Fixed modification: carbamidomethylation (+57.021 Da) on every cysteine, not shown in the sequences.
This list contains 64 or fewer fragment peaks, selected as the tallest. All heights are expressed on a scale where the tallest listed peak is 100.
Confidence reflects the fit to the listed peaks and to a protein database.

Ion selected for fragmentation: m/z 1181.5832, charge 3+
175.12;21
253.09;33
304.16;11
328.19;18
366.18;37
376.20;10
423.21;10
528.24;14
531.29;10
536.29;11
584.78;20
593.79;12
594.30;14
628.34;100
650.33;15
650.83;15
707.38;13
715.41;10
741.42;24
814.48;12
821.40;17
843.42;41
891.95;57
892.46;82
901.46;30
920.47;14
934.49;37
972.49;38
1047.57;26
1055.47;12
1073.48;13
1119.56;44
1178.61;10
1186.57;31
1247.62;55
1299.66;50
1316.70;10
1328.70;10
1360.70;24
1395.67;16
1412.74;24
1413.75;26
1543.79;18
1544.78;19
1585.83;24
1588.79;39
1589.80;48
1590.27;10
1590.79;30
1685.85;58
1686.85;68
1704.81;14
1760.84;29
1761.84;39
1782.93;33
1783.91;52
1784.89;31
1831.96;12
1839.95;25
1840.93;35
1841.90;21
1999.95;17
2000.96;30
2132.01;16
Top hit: DHLPPPGEETLILMCGPPPMIQFACLPNLER
Estimated confidence: high, 99%
Chemical formula: C157H248N40O45S4
Calculated monoisotopic mass: 3541.7230 Da
Error: +1.3 ppm
Bond coverage: 20 of 30
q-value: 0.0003
Protein match: NADH-cytochrome b5 reductase 3 (Cyb5r3, P20070)
Species: Rattus norvegicus
Marked peaks: 175.12 is y1, 253.09 is b2, 304.16 is y2, 366.18 is b3, 423.21 is int. PPPM, 528.24 is b10-18^2+, 531.29 is y4, 536.29 is int. PPPMI, 584.78 is b11-18^2+, 593.79 is b11^2+, 594.30 is b11^2+ isotope, 628.34 is y5, 650.33 is b12^2+, 650.83 is b12^2+ isotope, 741.42 is y6, 843.42 is y14^2+, 891.95 is y15^2+, 892.46 is y15^2+ isotope, 901.46 is y7, 920.47 is y16^2+, 972.49 is y8, 1055.47 is b10-18, 1119.56 is y9, 1186.57 is b11, 1247.62 is y10, 1299.66 is b12, 1360.70 is y11, 1412.74 is b13, 1413.75 is b13 isotope, 1543.79 is b14, 1544.78 is b14 isotope, 1588.79 is y13, 1589.80 is y13 isotope, 1685.85 is y14, 1686.85 is y14 isotope, 1760.84 is b16, 1761.84 is b16 isotope, 1999.95 is y17, 2000.96 is y17 isotope

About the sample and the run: Biological source: Rattus norvegicus. Sample conditions: strain: Sprague-Dawley; material: liver; treatment: disulfiram; dose: 100 mg/kg body weight; medium: standard diet; time: 12 weeks. Proteins were subjected to digestion with trypsin. Setup: Q Exactive, HCD.